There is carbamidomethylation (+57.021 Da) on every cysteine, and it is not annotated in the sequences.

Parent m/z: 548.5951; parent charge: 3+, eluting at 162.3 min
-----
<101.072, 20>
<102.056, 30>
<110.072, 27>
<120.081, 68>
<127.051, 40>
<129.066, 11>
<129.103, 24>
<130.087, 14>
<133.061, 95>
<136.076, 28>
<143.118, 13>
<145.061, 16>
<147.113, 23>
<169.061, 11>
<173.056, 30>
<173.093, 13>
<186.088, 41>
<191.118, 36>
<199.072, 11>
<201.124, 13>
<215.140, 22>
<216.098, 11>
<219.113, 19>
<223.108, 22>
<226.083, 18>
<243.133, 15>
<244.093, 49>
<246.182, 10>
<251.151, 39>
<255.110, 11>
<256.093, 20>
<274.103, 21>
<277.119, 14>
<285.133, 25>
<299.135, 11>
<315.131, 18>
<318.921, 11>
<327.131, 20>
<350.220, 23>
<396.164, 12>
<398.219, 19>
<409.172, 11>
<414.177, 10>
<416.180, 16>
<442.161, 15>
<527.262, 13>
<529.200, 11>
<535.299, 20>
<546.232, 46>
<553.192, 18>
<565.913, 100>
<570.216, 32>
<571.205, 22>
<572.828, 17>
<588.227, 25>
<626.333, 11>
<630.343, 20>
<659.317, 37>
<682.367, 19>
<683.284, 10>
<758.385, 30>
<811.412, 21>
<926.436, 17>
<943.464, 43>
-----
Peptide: GDTANEIGQVLHFEN
Assignment confidence: very strong
Modifications: none | Matched intensity: 62% | Protein match: Serpin B5 (SERPINB5, P36952) | Location: 48-62 | Measured neutral mass: 1642.763 Da | Order not fixed by the main ion series: G1-D2, A4-E6, G8-Q9, F13-E14
Labelled peaks:
-----
<101.072, 20> immonium Q
<102.056, 30> immonium E
<110.072, 27> immonium H
<120.081, 68> immonium F
<127.051, 40> ?
<129.066, 11> ?
<129.103, 24> ?
<130.087, 14> ?
<133.061, 95> y1
<136.076, 28> ?
<143.118, 13> ?
<145.061, 16> a2
<147.113, 23> ?
<169.061, 11> ?
<173.056, 30> b2
<173.093, 13> int TA
<186.088, 41> int AN
<191.118, 36> ?
<199.072, 11> ?
<201.124, 13> ?
<215.140, 22> int EI-CO
<216.098, 11> ?
<219.113, 19> ?
<223.108, 22> ?
<226.083, 18> ?
<243.133, 15> int EI
<244.093, 49> y2-H2O
<246.182, 10> ?
<251.151, 39> int LH
<255.110, 11> ?
<256.093, 20> b3-H2O
<274.103, 21> b3
<277.119, 14> int FE
<285.133, 25> int HF
<299.135, 11> ?
<315.131, 18> int ANE
<318.921, 11> ?
<327.131, 20> b4-H2O
<350.220, 23> int VLH
<396.164, 12> ?
<398.219, 19> int LHF
<409.172, 11> y3
<414.177, 10> int HFE
<416.180, 16> int TANE
<442.161, 15> b5-NH3
<527.262, 13> int LHFE
<529.200, 11> y4-NH3
<535.299, 20> ?
<546.232, 46> y4
<553.192, 18> ?
<565.913, 100> ?
<570.216, 32> b6-H2O
<571.205, 22> b6-NH3
<572.828, 17> ?
<588.227, 25> b6
<626.333, 11> ?
<630.343, 20> ?
<659.317, 37> y5
<682.367, 19> ?
<683.284, 10> ?
<758.385, 30> y6
<811.412, 21> ?
<926.436, 17> y8-NH3
<943.464, 43> y8
-----

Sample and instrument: Sample organism: Homo sapiens. Sample conditions: material: colorectal tissue, microdissected cells (FFPE); clinical group: adenoma. The data were collected using HCD fragmentation.